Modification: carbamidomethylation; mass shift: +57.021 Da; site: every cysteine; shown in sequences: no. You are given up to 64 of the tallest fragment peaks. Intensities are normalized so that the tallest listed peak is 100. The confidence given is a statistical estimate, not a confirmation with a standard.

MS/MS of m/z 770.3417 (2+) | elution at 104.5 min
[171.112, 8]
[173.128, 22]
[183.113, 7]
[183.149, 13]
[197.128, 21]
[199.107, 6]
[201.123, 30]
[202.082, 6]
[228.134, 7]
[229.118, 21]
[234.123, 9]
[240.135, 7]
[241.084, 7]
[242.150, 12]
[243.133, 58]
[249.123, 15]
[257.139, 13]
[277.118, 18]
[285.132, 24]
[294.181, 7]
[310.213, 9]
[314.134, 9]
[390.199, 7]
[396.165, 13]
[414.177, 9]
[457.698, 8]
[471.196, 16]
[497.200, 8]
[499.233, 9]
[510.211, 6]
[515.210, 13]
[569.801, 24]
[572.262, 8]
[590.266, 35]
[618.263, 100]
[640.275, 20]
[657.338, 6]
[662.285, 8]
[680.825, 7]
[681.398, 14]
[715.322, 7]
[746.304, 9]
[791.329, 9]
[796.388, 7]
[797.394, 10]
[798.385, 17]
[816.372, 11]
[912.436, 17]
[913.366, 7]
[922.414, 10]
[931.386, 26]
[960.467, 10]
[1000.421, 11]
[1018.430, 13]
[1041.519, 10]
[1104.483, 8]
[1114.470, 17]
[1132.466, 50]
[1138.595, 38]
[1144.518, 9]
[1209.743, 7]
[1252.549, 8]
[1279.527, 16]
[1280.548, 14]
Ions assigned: 171.11 PT-CO internal; 199.11 PT internal; 202.08 SN internal; 243.13 y(2)-H2O; 249.12 FE-CO internal; 257.14 a(2); 277.12 FE internal; 285.13 b(2); 314.13 PTD internal; 390.20 y(3)-H2O; 396.17 b(3)-H2O; 414.18 b(3); 471.20 b(4); 515.21 PTDSN internal; 618.26 b(5); 640.28 b(11)^2; 715.32 b(6); 816.37 b(7); 913.37 b(8)-H2O; 922.41 y(8); 931.39 b(8); 1000.42 b(9)-H2O; 1018.43 b(9); 1114.47 b(10)-H2O; 1132.47 b(10); 1279.53 b(11)
Candidate: HFEGFPTDSNFEL (very high)
Molecular formula: C71H94N16O23 | Calculated monoisotopic mass: 1538.6678 Da | Mass error: +0.7 ppm | Backbone bonds with an ion: 10 of 12 | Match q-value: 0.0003 | Order not shown by the fragments: H1-F2, E12-L13

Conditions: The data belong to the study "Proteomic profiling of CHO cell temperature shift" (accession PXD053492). Origin (species): Cricetulus griseus. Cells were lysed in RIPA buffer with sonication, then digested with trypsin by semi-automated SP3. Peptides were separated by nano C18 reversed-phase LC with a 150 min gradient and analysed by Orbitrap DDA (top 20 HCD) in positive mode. Sample conditions: strain: CHO-K1 (monoclonal antibody producing); material: cells; medium: SFM-II; treatment: temperature shift to 31 °C. Digestion: trypsin. Fragmentation by HCD; spectra measured on Orbitrap Eclipse.